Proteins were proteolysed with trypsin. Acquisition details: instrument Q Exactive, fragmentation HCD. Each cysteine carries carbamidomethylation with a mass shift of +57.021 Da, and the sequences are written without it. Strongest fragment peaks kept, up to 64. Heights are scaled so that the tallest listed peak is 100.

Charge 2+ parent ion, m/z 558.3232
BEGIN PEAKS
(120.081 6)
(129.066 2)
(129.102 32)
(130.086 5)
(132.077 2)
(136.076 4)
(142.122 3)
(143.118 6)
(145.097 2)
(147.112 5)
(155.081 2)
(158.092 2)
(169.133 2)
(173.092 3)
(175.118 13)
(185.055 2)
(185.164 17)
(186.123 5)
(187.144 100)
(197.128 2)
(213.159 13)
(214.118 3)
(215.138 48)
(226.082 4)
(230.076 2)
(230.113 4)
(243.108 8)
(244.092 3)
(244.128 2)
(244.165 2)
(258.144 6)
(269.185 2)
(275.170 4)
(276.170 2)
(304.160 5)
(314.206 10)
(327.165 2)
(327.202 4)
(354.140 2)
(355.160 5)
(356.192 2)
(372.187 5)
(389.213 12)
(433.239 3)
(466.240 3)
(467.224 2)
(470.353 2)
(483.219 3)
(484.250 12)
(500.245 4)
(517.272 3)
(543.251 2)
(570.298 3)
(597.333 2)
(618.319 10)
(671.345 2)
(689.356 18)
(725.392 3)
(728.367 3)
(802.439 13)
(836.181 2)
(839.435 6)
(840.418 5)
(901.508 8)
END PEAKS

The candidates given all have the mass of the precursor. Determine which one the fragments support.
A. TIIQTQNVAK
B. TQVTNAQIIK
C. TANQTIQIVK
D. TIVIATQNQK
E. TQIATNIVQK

Answer: D, TIVIATQNQK.

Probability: 99%
Assignments: 129.102 is y1-H2O; 130.086 is y1-NH3; 145.097 is int. AT-CO; 147.112 is y1; 155.081 is int. AT-H2O; 173.092 is int. AT; 185.164 is int. IV-CO; 187.144 is a2; 197.128 is b2-H2O; 213.159 is int. IV; 215.138 is b2; 230.113 is int. TQ; 243.108 is int. QN; 258.144 is y2-NH3; 275.170 is y2; 314.206 is b3; 372.187 is y3-NH3; 389.213 is y3; 500.245 is y4-NH3; 517.272 is y4; 618.319 is y5; 671.345 is y6-H2O; 689.356 is y6; 802.439 is y7; 901.508 is y8